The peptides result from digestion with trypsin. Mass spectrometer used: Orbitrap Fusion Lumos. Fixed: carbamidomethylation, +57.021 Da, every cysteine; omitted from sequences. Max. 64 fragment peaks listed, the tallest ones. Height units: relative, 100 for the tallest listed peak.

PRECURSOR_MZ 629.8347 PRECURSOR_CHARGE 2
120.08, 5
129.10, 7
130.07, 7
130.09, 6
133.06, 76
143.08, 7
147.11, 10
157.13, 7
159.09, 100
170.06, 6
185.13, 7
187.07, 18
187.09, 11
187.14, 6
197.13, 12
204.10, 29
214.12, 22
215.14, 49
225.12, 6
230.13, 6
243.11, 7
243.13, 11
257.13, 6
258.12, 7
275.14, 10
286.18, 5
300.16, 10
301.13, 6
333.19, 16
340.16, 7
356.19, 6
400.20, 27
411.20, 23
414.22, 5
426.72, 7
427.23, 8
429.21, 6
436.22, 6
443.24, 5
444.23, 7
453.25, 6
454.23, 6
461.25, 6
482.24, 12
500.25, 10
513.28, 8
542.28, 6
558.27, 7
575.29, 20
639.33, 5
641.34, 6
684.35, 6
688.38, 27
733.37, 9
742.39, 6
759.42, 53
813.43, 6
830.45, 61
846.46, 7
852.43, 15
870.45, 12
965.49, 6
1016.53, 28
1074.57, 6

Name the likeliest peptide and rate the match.
ELWAALNQWK (prob. 99%)

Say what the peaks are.
y1-H2O 129.10
y1-NH3 130.09
internal AA 143.08
y1 147.11
internal AL-CO 157.13
imm(W) 159.09
internal AL 185.13
a2 215.14
b2-H2O 225.12
internal WA-CO 230.13
internal NQ 243.11
b2 243.13
internal WA 258.12
y2 333.19
internal LNQ 356.19
b3-H2O 411.20
internal ALNQ 427.23
b3 429.21
y3-H2O 443.24
y3-NH3 444.23
y3 461.25
b4-H2O 482.24
b4 500.25
y4-NH3 558.27
y4 575.29
y5 688.38
y6-NH3 742.39
y6 759.42
y7-NH3 813.43
y7 830.45
y8 1016.53